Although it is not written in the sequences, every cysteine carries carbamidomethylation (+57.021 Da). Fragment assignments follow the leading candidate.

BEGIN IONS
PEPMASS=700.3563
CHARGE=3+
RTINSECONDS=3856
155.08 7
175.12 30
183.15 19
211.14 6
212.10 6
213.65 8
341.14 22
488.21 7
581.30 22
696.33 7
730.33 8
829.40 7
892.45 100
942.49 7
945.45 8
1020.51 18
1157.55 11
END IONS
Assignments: 175.12 [y1], 581.30 [y4], 696.33 [y5], 892.45 [y7], 1020.51 [y8], 211.14 [b2], 942.49 [b9], 183.15 [a2], 155.08 [int PG], 212.10 [int PGG], 341.14 [int PGGE]
Match: LPGGEFIEVHQPVDKYDR 0.90
Modified residues: none; Formula: C95H143N25O29; Theoretical neutral mass: 2098.0484 Da; Mass error: -0.6 ppm; Share of listed intensity explained: 83%; Cleavages seen: 7 of 17; Precursor neutral mass: 2098.047 Da; Order not shown by the fragments: L1-P2, G3-V9, P12-V13, K15-D17

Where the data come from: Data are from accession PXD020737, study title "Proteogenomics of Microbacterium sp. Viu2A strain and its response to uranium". The analysed material came from Microbacterium sp. Recorded for this sample: strain: Viu2A. Proteins were proteolysed with trypsin. MS used: Q Exactive HF.